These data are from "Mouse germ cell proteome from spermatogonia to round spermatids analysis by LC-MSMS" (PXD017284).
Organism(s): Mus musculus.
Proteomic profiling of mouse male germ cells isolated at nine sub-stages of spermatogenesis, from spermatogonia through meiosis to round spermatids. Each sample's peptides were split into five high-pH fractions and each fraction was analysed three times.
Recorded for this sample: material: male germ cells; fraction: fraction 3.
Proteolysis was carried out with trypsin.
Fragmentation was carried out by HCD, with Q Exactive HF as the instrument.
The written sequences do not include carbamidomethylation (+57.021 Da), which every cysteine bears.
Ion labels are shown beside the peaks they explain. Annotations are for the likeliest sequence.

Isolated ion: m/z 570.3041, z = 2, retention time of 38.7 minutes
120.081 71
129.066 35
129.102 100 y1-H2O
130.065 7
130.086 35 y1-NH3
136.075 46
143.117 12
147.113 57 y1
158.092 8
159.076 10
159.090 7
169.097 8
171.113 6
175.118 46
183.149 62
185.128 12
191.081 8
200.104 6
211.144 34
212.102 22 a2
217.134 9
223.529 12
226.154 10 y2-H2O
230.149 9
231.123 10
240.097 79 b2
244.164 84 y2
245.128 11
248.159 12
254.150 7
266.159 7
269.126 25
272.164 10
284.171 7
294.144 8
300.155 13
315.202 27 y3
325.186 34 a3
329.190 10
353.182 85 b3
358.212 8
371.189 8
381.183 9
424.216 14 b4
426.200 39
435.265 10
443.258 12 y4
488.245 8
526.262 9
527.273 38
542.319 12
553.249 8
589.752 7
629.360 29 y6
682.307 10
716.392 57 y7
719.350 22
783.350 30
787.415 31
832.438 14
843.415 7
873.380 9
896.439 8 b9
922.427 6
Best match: [Gln->pyro-Glu]-QQLASSVQAPK (99%)
Molecular formula: C49H82N14O17
Calculated mass: 1138.5982 Da
Precursor mass error: -4.0 ppm
Backbone bonds with an ion: 8 of 10
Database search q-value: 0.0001
Protein's organism: Mus musculus
Neutral mass: 1138.594 Da